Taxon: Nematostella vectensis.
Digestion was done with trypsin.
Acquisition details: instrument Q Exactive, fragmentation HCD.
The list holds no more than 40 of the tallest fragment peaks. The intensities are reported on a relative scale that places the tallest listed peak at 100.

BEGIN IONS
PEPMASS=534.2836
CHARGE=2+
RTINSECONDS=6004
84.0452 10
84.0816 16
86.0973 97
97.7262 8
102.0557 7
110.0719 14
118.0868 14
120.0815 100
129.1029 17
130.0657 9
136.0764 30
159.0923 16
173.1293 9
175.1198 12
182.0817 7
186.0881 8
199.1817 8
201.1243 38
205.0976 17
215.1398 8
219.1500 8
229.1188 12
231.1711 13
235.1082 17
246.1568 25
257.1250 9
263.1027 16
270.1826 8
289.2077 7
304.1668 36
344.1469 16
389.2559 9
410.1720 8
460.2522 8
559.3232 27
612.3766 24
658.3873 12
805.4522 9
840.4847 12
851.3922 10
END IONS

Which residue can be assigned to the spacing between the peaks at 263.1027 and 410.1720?
The gap is 147.0693, which matches phenylalanine (F), residue mass 147.0684.

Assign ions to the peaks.
m/z 175.1198: y1+ +R
m/z 246.1568: y2+ +A
m/z 460.2522: y4+ +VD
m/z 559.3232: y5+ +V
m/z 658.3873: y6+ +V
m/z 805.4522: y7+ +F
m/z 263.1027: b2+ +FD
m/z 410.1720: b3+ +F
m/z 235.1082: a2+
m/z 120.0815: imm F

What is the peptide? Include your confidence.
FDFVVVDAR
Match confidence: near certain

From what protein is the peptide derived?
Cytosolic purine 5'-nucleotidase (NEMVEDRAFT_v1g179376, A7RLG5), residues 274 to 282.

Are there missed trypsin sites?
No.

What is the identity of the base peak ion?
m/z 120.0815 is due to imm F, that is, the immonium ion of phenylalanine.

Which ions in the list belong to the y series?
y1, y2, y4, y5, y6 and y7.